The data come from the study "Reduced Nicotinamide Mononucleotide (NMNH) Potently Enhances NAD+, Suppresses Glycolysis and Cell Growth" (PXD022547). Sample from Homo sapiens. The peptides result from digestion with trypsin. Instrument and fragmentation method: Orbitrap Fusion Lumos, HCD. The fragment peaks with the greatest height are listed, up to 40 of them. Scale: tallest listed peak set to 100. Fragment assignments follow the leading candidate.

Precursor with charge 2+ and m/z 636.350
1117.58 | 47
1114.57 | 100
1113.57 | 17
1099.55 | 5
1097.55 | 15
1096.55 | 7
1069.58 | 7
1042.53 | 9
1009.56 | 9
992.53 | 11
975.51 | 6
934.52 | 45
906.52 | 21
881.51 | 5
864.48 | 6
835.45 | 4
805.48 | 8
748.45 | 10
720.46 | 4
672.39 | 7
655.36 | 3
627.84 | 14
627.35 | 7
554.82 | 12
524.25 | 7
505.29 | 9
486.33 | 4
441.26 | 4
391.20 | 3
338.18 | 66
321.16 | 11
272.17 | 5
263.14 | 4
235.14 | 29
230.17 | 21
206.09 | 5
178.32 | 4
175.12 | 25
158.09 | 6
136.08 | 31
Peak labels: Imm-Y 136.08, y1-NH3 158.09, y1 175.12, whole tag 230.17, a2 235.14, b2 263.14, y2-NH3 321.16, y2 338.18, b3 391.20, y5^2 441.26, internal-QK[TMT6plex] 486.33, y6^2 505.29, y4 524.25, y7^2 554.82, prec-H2O^2 627.35, prec-NH3^2 627.84, internal-QK[TMT6plex]GE 672.39, a4 720.46, b4 748.45, b5 805.48, y5-NH3 864.48, y5 881.51, a6 906.52, b6 934.52, y6-NH3 992.53, y6 1009.56
Top hit: YVQK[TMT6plex]GEYR
Posterior probability: 99%
Other candidates: none close
Mods: a TMT 6/10/11-plex tag on K4
Intensity explained: 62%
Protein match: CD44 antigen (CD44, P16070)
Taxon: Homo sapiens
Residues whose order the peaks leave open: none